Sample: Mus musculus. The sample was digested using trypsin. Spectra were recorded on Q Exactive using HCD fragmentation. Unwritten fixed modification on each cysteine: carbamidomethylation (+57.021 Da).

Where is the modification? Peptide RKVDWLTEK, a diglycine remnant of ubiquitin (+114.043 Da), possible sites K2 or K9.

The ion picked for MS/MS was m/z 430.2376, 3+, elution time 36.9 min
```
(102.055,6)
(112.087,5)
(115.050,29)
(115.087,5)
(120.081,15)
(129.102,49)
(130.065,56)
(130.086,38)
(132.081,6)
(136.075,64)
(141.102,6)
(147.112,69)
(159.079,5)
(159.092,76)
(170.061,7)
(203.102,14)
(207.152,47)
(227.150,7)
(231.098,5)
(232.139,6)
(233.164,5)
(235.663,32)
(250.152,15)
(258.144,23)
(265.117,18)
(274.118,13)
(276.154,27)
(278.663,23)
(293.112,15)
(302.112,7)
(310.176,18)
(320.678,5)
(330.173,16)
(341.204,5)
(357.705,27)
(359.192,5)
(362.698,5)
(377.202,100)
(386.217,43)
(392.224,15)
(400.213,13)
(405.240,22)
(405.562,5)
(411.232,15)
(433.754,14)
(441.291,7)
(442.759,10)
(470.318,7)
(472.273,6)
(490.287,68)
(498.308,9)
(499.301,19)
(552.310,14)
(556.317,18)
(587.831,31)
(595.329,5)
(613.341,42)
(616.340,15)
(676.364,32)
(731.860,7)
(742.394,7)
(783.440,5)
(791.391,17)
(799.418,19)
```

K2 accounts for y1 at 147.112, y3 at 377.202 and y4 at 490.287, which K9 cannot do. RK(+114.04)VDWLTEK, with K2 as the site.

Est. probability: 99%
Fragment ions:
ion	m/z
y1	147.112
y2	276.154
y3	377.202
y4	490.287
y5	676.364
y6	791.391
b3	498.308
b4	613.341
b5	799.418
b5^2	400.213
y1-H2O	129.102
y1-NH3	130.086
y2-H2O	258.144
y3-H2O	359.192
y4-H2O	472.273
y5-NH3^2	330.173
b4-H2O	595.329
a3	470.318
int TE-CO	203.102
int TE	231.098
int DW-CO	274.118
int DW	302.112
imm. E	102.055
imm. R-NH3	112.087
imm. W	159.092